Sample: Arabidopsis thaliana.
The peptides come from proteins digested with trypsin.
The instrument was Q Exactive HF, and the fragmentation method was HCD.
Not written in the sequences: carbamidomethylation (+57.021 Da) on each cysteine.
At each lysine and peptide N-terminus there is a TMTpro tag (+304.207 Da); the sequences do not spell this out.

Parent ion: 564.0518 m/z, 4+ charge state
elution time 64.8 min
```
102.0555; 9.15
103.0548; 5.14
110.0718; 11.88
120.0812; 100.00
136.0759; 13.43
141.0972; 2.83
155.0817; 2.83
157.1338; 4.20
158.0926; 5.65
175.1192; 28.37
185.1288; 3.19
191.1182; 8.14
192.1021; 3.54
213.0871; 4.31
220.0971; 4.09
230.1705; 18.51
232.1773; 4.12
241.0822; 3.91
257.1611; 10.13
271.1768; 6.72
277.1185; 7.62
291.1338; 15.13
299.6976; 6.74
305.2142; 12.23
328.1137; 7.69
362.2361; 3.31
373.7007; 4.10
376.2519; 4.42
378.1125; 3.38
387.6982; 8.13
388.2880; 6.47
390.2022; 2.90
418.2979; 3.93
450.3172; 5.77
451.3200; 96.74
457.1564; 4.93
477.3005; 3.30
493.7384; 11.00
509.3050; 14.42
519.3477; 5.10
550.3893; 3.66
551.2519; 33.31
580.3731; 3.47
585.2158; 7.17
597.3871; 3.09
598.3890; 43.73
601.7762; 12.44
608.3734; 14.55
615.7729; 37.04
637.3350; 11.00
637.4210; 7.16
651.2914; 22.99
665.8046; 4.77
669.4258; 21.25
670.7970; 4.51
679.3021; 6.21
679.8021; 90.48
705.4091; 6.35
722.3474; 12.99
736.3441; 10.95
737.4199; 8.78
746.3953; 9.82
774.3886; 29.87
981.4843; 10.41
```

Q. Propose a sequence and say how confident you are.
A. ATCHPDDEAGLLAFK [99%]

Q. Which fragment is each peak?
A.
ion	m/z
Imm-E	102.0555
Imm-H	110.0718
Imm-F	120.0812
internal LA-CO	157.1338
internal LA	185.1288
internal PD	213.0871
y2^2+	299.6976
cleaved tag	305.2142
internal PDD	328.1137
b1	376.2519
b4^2+	387.6982
y1	451.3200
internal PDDE	457.1564
b2	477.3005
b6^2+	493.7384
b7^2+	551.2519
internal PDDEAG	585.2158
y2	598.3890
b8^2+	615.7729
b3	637.3350
b9^2+	651.2914
y3	669.4258
b10-H2O^2+	670.7970
b10^2+	679.8021
b11^2+	736.3441
a4	746.3953
b4	774.3886

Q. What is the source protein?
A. Uncharacterized protein T1E4.10 (T1E4.10, Q9FW49), residues 26 to 40 (shared; other genes: 19).

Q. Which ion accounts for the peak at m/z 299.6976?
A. The identity of the m/z 299.6976 peak is y2^2+: the last 2 residues (FK), charge 2+.

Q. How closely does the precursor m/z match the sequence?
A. We calculate m/z 564.0512, so the error is +1.1 ppm.

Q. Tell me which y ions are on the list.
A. y1, y2 and y3.